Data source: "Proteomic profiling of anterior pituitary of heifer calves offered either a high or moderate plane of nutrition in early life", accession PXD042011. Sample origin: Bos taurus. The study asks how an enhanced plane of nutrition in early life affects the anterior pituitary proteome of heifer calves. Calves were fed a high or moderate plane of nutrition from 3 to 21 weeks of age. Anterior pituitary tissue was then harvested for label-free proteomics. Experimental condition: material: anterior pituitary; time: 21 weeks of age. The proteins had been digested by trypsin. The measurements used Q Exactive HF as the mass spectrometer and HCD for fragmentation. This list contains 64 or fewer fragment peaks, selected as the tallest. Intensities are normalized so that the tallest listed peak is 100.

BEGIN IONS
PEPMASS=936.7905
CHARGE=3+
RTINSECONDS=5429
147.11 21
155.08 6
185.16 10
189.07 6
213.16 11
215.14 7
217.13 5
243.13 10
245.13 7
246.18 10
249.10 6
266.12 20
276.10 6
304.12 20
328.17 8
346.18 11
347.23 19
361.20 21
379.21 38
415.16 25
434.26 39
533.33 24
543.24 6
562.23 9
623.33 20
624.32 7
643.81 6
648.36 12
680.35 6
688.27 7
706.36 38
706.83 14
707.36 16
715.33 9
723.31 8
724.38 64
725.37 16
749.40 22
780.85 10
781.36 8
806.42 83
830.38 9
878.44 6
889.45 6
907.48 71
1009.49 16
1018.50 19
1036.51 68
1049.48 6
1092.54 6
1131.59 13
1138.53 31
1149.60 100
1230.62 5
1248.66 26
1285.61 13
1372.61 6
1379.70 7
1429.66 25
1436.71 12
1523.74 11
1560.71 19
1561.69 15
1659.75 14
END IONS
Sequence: HQLPFTPGMEFSGMVLETGTDVSTVK
Estimated confidence: confident
Mass error: -0.5 ppm
Matched intensity: 90%
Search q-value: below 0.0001
Matched peaks: 147.11 [y1]; 155.08 [int(PG)]; 185.16 [int(VL-CO)]; 189.07 [int(GM)]; 213.16 [int(VL)]; 215.14 [int(LE-CO)]; 217.13 [int(PF-CO)]; 243.13 [int(LE)]; 245.13 [int(PF)]; 246.18 [y2]; 249.10 [b2-NH3]; 266.12 [b2]; 276.10 [int(SGM)]; 328.17 [int(PFT-H2O)]; 346.18 [int(PFT)]; 347.23 [y3]; 361.20 [b3-H2O]; 379.21 [b3]; 415.16 [int(PGME)]; 434.26 [y4]; 533.33 [y5]; 562.23 [int(PGMEF)]; 623.33 [b5]; 648.36 [y6]; 706.36 [b6-H2O]; 706.83 [b13-NH3²⁺]; 707.36 [b6-NH3]; 715.33 [b13²⁺]; 724.38 [b6]; 749.40 [y7]; 780.85 [b14²⁺]; 806.42 [y8]; 830.38 [b15²⁺]; 878.44 [b8]; 889.45 [y9-H2O]; 907.48 [y9]; 1009.49 [b9]; 1018.50 [y10-H2O]; 1036.51 [y10]; 1131.59 [y11-H2O]; 1138.53 [b10]; 1149.60 [y11]; 1248.66 [y12]; 1285.61 [b11]; 1379.70 [y13]; 1429.66 [b13]; 1436.71 [y14]; 1523.74 [y15]; 1560.71 [b14]; 1659.75 [b15]